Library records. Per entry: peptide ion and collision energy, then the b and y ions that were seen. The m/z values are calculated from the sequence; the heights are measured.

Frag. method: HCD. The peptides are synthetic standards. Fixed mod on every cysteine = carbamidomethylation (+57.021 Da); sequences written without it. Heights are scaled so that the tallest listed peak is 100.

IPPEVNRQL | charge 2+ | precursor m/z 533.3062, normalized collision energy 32
211.144:8.0 b2
428.238:28.0 y7^2+
476.764:100.0 y8^2+
530.305:3.0 y4
629.373:8.0 y5
758.416:8.0 y6
855.468:88.0 y7
952.521:4.0 y8

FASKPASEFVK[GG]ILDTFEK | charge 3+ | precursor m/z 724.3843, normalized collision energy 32
147.113:20.0 y1
219.113:21.0 b2
276.155:14.0 y2
306.145:7.0 b3
409.706:6.0 b8^2+
423.224:16.0 y3
434.240:5.0 b4
483.240:5.0 b9^2+
524.271:36.0 y4
531.293:2.0 b5
554.306:29.0 y8^2+
602.330:3.0 b6
603.840:16.0 y9^2+
639.298:48.0 y5
653.843:10.0 b11^2+
677.374:7.0 y10^2+
689.362:4.0 b7
710.385:4.0 b12^2+
752.383:89.0 y6
785.412:3.0 y12^2+
818.404:43.0 b8
865.467:100.0 y7
869.457:22.0 y14^2+
933.504:6.0 y15^2+
965.473:44.0 b9
977.020:6.0 y16^2+
1064.541:36.0 b10
1107.604:60.0 y8
1206.673:12.0 y9
1306.679:3.0 b11
1353.741:6.0 y10

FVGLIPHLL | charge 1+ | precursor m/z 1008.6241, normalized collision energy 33
247.144:13.0 b2
304.166:43.0 b3
382.245:30.0 y3
417.250:26.0 b4
479.298:100.0 y4
530.334:4.0 b5
592.382:6.0 y5
762.487:3.0 y7
764.445:12.0 b7
877.529:8.0 b8

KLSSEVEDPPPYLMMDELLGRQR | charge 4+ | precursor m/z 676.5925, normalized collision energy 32
175.119:13.0 y1
242.186:3.0 b2
303.178:2.0 y2
329.218:2.0 b3
371.738:2.0 y6^2+
387.206:2.0 b7^2+
416.250:2.0 b4
436.259:7.0 y7^2+
444.719:3.0 b8^2+
493.245:6.0 b9^2+
541.278:11.0 y13^3+
541.772:4.0 b10^2+
545.293:12.0 b5
559.293:4.0 y9^2+
573.629:50.0 y14^3+
590.298:2.0 b11^2+
605.980:33.0 y15^3+
624.813:10.0 y10^2+
644.361:18.0 b6
671.830:2.0 b12^2+
681.355:12.0 y11^2+
762.887:14.0 y12^2+
773.404:11.0 b7
811.413:100.0 y13^2+
859.939:56.0 y14^2+
888.431:44.0 b8
908.466:31.0 y15^2+
985.484:5.0 b9

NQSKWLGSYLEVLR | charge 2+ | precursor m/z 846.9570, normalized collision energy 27
175.119:5.9 y1
243.109:52.9 b2
288.203:5.9 y2
330.141:17.7 b3
387.271:5.9 y3
458.236:17.7 b4
516.314:5.9 y4
644.315:29.4 b5
682.390:17.7 y11^2+
725.906:35.3 y12^2+
757.399:35.3 b6
789.936:5.9 y13^2+
792.461:11.8 y6
814.421:5.9 b7
879.493:17.7 y7
936.515:100.0 y8
1049.599:64.7 y9
1235.678:82.4 y10
1363.773:11.8 y11
1450.805:17.7 y12

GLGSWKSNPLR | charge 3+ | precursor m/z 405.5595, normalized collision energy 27
171.113:17.0 b2
175.119:7.0 y1
193.132:2.0 y3^2+
228.134:2.0 b3
288.203:4.0 y2
357.716:8.0 y6^2+
385.256:12.0 y3
450.756:15.0 y7^2+
494.272:11.0 y8^2+
499.299:7.0 y4
522.783:100.0 y9^2+
586.331:44.0 y5
714.426:18.0 y6
900.505:2.0 y7

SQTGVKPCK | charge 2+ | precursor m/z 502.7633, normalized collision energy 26
147.113:6.0 y1
216.098:64.0 b2
307.143:2.0 y2
317.146:11.0 b3
374.167:3.0 b4
395.218:23.0 y7^2+
404.196:33.0 y3
459.247:6.0 y8^2+
473.235:7.0 b5
532.291:16.0 y4
631.360:6.0 y5
688.381:38.0 y6
789.429:100.0 y7
858.414:4.0 b8